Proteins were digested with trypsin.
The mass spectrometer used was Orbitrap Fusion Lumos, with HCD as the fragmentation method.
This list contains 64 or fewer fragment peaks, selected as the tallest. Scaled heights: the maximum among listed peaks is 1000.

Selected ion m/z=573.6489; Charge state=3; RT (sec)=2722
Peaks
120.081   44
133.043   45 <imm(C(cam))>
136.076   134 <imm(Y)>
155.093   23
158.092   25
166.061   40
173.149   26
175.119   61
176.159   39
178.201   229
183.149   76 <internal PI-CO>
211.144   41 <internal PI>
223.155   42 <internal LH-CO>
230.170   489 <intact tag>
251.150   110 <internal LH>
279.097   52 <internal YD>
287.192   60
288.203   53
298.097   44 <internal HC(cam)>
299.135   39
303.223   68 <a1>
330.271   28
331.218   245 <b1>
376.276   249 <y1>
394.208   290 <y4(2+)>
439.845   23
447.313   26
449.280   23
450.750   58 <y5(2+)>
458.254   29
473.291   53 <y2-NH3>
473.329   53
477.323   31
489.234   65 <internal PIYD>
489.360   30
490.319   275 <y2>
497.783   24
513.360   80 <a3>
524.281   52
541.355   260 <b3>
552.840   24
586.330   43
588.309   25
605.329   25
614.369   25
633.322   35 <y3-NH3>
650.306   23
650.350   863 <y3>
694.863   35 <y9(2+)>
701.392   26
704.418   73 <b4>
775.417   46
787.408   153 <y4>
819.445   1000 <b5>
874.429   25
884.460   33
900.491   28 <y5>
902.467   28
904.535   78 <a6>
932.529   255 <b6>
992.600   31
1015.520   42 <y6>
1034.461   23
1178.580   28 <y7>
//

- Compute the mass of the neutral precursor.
  The expression (m/z − 1.00728) × 3 evaluates to 1717.925 Da.

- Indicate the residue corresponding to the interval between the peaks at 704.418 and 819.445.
  The two peaks differ by 115.027; this matches aspartate (D), residue mass 115.027.

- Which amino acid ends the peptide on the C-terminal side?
  K, lysine.

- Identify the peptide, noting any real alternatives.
  (tmt)-TPIYDLHC(cam)NK(tmt)
Estimated confidence: 0.99

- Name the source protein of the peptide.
  BCAS3 microtubule associated cell migration factor (Bcas3, Q8CCN5), residues 185 to 194.